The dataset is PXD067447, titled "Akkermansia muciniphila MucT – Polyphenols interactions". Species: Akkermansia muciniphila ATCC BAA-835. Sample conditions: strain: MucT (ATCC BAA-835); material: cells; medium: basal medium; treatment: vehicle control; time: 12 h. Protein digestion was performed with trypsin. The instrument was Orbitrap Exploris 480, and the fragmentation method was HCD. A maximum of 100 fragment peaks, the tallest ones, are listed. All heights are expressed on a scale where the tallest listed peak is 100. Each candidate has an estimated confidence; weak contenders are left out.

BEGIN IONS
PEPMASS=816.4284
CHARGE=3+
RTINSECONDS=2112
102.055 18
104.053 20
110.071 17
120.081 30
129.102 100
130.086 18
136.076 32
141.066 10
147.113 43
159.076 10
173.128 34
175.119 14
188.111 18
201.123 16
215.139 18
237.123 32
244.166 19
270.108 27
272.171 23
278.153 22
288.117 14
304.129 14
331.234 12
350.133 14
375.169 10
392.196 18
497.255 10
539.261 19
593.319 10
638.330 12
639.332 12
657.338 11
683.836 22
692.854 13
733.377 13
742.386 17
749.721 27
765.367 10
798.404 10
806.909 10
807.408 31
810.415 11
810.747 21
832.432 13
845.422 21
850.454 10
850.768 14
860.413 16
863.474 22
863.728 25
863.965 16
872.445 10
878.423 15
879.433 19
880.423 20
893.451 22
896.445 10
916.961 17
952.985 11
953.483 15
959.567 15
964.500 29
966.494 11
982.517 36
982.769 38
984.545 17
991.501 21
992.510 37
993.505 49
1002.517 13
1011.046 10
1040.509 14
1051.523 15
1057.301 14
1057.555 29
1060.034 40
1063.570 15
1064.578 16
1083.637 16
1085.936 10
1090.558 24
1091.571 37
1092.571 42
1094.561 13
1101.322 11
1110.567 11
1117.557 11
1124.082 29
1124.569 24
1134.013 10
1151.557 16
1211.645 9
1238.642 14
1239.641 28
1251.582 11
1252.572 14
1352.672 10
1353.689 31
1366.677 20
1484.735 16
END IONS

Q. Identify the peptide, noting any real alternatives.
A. SLKDVLREQEDAVNEKMMALK (prob. 0.99)

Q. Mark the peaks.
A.
129.10  y1-H2O
993.51  b17 2+
147.11  y1
1060.03  y18 2+
173.13  a2
1124.08  y19 2+
964.50  y8
749.72  y19 3+
810.75  precursor-NH3 3+
1366.68  b12-H2O
104.05  Imm-M
130.09  y1-NH3
102.06  Imm-E
742.39  b13 2+
201.12  b2
953.48  y16 2+ iso1
1051.52  y18-NH3 2+
1063.57  y9
692.85  b12 2+
733.38  b13-H2O 2+
1094.56  b19 2+
1002.52  y17 2+
832.43  y7-H2O
331.23  y3
952.99  y16 2+
1117.56  y10-NH3
810.42  precursor-H2O 3+
657.34  b11 2+
850.45  y7
593.32  y5
896.45  y15 2+
Probably mixed in: MRNYEALIVFNMK, charge 2, m/z 814.92; its peaks: y2 278.15, y3 392.20, b7 878.42, b8 991.50, y9 1064.58